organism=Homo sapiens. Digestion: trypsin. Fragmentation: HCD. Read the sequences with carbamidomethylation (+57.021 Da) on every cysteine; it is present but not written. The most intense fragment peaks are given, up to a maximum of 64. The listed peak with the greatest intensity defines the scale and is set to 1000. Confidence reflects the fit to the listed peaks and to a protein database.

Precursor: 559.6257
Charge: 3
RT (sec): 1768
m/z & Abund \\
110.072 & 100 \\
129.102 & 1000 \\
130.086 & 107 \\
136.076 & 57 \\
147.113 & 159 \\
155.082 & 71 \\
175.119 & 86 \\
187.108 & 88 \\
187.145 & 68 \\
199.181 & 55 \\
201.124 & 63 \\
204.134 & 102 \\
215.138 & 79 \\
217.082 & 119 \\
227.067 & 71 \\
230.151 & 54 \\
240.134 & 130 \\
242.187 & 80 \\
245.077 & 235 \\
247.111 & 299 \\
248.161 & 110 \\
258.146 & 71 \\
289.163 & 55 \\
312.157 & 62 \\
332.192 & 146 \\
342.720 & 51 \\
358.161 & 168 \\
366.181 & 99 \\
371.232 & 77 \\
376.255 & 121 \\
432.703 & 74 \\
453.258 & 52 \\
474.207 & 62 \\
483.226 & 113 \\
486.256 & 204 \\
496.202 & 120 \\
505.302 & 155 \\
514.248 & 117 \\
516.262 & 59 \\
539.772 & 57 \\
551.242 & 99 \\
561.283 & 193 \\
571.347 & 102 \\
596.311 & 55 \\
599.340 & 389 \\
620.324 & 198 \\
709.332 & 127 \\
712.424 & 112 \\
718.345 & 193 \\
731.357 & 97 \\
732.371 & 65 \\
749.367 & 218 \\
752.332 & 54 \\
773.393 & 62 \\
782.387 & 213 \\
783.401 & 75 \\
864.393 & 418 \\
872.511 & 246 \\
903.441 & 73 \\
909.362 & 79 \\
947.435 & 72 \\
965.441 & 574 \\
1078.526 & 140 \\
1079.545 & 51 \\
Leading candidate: IKEDILTDEDEKTK (confident, 99%)
Mods: none; Calculated monoisotopic mass: 1675.8516 Da; Matched intensity: 71%; Bonds covered: 13 of 13; From protein: UDP-glucose:glycoprotein glucosyltransferase 2 (UGGT2, Q9NYU1); Observed mass: 1675.855 Da
Peak labels: y1-H2O (129.102) | y1-NH3 (130.086) | y1 (147.113) | internal-LT-CO (187.145) | internal-LT (215.138) | internal-TD (217.082) | internal-ED-H2O (227.067) | y2-H2O (230.151) | internal-KE-H2O (240.134) | b2 (242.187) | internal-ED (245.077) | y2 (248.161) | internal-KE (258.146) | internal-EDI (358.161) | y6-H2O++ (366.181) | b3 (371.232) | y3 (376.255) | y7++ (432.703) | y8++ (483.226) | b4 (486.256) | y4 (505.302) | y9++ (539.772) | a5 (571.347) | y10++ (596.311) | b5 (599.340) | y5 (620.324) | y12-H2O++ (709.332) | b6 (712.424) | y12++ (718.345) | y6-H2O (731.357) | y6 (749.367) | y13-H2O++ (773.393) | y13++ (782.387) | y7 (864.393) | y8-H2O (947.435) | y8 (965.441) | y9 (1078.526)